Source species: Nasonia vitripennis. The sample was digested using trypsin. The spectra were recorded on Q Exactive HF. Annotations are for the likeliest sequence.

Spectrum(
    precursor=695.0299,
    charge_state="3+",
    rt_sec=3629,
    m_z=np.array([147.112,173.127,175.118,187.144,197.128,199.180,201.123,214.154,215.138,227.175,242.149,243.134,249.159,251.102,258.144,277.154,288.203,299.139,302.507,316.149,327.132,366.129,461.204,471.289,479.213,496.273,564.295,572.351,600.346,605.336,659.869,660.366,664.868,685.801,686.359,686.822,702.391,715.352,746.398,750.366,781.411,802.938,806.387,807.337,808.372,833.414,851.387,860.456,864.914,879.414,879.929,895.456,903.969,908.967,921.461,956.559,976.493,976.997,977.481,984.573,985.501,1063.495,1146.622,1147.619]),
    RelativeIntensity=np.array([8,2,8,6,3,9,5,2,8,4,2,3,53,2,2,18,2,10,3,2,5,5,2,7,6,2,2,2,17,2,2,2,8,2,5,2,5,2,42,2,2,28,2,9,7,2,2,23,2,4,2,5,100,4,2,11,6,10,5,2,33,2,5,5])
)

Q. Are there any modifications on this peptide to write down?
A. Modifications to report: none.

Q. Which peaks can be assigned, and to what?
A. {"y16²⁺": 903.97, "a2": 249.16, "y13²⁺": 746.40, "y17²⁺": 985.50, "y14²⁺": 802.94, "y15²⁺": 860.46, "b2": 277.15, "y11²⁺": 600.35, "y9": 956.56, "y17-H2O²⁺ isotope": 977.00, "y12²⁺": 664.87, "y1": 175.12, "b4": 479.21, "y17-H2O²⁺": 976.49, "internal-YSD": 366.13, "y16-NH3²⁺": 895.46, "y5": 572.35, "internal-SDI": 316.15, "internal-YS": 251.10, "y2": 288.20, "b4-H2O": 461.20}

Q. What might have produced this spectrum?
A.
1. IYSDIYESRPTSVGINLR 0.99